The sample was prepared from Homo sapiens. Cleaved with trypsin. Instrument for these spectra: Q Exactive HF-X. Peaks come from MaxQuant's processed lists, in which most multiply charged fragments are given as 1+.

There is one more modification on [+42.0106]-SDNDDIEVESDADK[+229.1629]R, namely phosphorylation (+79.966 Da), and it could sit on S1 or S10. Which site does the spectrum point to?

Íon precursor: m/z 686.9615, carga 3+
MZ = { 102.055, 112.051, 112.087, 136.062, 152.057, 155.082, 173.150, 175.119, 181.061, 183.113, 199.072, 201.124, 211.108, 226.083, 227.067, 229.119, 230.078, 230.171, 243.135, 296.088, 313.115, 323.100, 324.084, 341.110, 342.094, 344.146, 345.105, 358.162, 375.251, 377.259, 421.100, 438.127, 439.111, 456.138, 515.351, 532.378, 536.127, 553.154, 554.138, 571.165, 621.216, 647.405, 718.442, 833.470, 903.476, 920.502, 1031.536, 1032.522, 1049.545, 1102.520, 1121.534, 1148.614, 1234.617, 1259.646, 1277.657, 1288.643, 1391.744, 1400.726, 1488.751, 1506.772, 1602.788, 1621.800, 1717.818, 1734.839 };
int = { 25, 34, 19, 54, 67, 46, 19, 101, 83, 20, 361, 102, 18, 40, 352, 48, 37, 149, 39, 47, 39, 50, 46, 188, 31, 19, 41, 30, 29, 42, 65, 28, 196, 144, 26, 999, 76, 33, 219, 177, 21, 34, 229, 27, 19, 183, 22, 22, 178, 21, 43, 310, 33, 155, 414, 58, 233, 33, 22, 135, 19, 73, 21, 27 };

S1 fits y6 at 920.502, y8 at 1148.614 and y9 at 1277.657; the alternative, S10, fails to. S1 is the site: [+42.0106]-S[+79.9663]DNDDIEVESDADK[+229.1629]R.

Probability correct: 0.99
Peaks accounted for:
- 102.06: E immonium
- 112.09: R-NH3 immonium
- 175.12: y1
- 201.12: int(DI-CO)
- 227.07: b2-H3PO4
- 229.12: int(DI)
- 230.08: int(DN)
- 230.17: whole tag
- 243.14: int(IE)
- 341.11: b3-H3PO4
- 344.15: int(DDI)
- 345.11: int(DND)
- 358.16: int(DIE)
- 456.14: b4-H3PO4
- 515.35: y2-NH3
- 532.38: y2
- 571.17: b5-H3PO4
- 647.41: y3
- 718.44: y4
- 833.47: y5
- 903.48: y6-NH3
- 920.50: y6
- 1031.54: y7-H2O
- 1032.52: y7-NH3
- 1049.55: y7
- 1148.61: y8
- 1259.65: y9-H2O
- 1277.66: y9
- 1488.75: y11-NH3
- 1602.79: y12-H2O
- 1717.82: y13-NH3
- 1734.84: y13